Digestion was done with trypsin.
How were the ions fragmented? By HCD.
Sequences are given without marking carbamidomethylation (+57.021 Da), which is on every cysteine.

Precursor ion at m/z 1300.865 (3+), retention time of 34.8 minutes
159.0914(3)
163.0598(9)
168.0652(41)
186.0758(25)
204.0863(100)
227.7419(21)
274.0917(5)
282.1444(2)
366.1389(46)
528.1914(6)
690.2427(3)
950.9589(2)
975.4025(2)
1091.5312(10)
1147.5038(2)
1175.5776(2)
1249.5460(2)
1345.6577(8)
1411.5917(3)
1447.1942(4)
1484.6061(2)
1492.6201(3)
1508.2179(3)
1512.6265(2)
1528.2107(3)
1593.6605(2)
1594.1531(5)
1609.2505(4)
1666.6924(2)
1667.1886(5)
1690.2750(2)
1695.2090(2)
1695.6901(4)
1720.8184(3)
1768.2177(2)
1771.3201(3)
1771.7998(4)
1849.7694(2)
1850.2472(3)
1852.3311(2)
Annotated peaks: no assignments
Candidate: no peptide assigned